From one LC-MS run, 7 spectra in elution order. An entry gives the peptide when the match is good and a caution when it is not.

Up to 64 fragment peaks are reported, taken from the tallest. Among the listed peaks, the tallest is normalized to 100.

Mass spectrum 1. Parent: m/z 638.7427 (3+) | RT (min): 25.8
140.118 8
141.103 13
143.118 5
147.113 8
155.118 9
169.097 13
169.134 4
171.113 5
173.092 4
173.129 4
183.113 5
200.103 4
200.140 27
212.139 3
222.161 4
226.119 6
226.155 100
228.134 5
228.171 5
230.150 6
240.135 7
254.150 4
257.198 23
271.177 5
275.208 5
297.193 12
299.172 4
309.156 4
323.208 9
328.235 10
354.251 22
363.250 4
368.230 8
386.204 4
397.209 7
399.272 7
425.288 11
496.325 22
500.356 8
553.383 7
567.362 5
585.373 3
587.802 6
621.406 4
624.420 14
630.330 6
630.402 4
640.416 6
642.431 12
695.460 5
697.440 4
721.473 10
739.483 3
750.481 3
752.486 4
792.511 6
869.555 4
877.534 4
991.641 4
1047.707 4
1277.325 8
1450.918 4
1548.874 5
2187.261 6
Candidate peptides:
  RLDIKRRLISPYKKK - very low
Precursor neutral mass: 1913.206 Da
Annotated peaks:
ion	m/z
y2-18	257.198
y1	147.113
y2	275.208

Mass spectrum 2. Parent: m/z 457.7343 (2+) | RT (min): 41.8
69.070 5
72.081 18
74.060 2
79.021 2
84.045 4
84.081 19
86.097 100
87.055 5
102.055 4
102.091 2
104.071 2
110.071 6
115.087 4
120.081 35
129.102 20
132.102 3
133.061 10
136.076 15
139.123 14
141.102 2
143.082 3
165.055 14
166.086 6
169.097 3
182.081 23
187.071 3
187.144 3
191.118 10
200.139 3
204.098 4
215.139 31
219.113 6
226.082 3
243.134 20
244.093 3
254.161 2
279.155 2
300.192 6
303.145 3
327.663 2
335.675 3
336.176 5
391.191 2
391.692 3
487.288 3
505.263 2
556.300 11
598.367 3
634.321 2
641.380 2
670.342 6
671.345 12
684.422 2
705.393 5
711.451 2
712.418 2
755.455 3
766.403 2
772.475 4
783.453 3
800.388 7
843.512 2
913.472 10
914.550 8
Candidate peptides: unassigned
Precursor neutral mass: 913.454 Da

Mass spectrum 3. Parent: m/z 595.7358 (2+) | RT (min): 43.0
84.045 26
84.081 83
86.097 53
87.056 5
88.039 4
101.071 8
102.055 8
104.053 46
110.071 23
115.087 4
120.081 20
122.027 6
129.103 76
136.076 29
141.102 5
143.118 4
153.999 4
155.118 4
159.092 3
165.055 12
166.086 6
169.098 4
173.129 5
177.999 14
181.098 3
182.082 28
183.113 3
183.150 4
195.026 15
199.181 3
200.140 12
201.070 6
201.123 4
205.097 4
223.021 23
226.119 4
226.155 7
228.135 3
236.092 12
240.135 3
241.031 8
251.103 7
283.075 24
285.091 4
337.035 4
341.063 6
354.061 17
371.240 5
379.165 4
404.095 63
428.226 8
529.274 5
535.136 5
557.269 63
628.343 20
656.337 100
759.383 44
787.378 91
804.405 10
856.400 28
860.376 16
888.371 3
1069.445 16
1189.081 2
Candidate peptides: unassigned
Precursor neutral mass: 1189.457 Da

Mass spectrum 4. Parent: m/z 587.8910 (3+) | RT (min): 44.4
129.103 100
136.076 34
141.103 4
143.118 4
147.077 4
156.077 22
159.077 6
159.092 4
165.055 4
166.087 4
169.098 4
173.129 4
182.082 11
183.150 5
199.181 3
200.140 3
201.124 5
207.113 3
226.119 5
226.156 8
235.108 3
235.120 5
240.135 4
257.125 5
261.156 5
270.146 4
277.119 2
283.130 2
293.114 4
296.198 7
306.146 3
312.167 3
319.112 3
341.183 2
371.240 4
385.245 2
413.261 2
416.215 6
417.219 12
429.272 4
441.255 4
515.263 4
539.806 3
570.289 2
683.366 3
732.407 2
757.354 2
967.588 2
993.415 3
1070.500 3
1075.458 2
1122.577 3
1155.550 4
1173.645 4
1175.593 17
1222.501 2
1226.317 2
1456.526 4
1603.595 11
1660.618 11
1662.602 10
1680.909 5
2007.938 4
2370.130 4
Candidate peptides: unassigned
Precursor neutral mass: 1760.651 Da

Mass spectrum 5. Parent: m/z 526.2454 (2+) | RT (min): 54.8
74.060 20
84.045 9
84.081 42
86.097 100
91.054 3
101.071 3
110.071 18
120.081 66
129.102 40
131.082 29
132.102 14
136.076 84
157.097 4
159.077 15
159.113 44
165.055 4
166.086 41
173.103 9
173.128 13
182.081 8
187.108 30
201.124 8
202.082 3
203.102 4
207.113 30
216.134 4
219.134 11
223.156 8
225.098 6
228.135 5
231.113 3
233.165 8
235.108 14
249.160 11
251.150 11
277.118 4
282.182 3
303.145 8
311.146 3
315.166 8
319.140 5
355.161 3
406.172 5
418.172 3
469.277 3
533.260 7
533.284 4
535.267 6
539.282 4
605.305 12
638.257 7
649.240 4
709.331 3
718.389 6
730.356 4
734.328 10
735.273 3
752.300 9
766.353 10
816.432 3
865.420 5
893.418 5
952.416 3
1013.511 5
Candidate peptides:
  VSINGYDHF - high
Backbone bonds with an ion: 7 of 8
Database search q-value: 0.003
From protein: E3 ubiquitin-protein ligase RNF216 (RNF216, Q9NWF9)
Precursor neutral mass: 1050.476 Da
Residues the ladder does not order: G5-Y6
Annotated peaks:
ion	m/z
L/I immonium	86.097
Y immonium	136.076
F immonium	120.081
a2	159.113
y1	166.086
b2	187.108
H immonium	110.071
internal SI-28	173.128
y6	752.300
y2	303.145
internal SI	201.124
internal SIN	315.166
y5	638.257
internal IN	228.135
y3	418.172
y6-17	735.273
y8	952.416
b3-18	282.182

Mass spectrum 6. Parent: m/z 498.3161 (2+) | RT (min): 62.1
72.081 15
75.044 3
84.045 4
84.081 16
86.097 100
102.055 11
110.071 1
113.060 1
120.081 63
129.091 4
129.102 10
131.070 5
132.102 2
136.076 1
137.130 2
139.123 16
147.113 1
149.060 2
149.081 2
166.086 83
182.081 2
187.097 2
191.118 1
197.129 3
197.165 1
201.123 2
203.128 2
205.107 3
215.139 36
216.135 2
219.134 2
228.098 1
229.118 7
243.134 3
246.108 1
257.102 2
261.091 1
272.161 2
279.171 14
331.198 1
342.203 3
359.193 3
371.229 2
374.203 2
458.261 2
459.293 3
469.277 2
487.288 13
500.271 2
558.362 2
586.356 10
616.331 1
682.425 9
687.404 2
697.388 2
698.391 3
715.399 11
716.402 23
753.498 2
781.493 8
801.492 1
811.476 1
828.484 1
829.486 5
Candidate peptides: unidentified
Precursor neutral mass: 994.618 Da

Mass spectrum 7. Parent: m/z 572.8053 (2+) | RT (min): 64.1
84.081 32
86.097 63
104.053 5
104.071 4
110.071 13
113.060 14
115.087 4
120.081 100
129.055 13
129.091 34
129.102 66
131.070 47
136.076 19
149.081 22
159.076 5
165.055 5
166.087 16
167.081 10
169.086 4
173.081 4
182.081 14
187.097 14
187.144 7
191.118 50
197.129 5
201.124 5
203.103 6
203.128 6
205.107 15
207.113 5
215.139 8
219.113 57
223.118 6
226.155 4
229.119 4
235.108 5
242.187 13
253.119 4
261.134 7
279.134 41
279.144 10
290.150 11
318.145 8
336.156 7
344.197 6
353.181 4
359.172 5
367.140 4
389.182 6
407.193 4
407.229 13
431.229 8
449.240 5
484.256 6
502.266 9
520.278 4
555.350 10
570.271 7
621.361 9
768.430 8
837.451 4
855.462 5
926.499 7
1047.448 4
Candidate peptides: no reliable match
Precursor neutral mass: 1143.596 Da

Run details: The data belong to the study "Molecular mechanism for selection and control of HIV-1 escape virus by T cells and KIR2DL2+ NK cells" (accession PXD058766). Species in the dataset: Homo sapiens and Human immunodeficiency virus 1. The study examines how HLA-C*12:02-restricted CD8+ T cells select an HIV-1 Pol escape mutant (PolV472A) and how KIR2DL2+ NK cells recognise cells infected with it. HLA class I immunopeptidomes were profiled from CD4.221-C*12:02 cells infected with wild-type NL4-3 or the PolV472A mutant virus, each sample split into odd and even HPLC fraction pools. Experimental condition: strain: CD4.221-C*12:02; material: B lymphoblastoid cells; treatment: HIV-1 NL4-3 PolV472A infection; genotype: virus Pol V472A mutant; time: 3 days post infection; extract: HLA class I peptides (W6/32 immunoprecipitation); fraction: even fraction pool. Digestion: none; peptides measured without protease treatment. MS instrument: Q Exactive HF.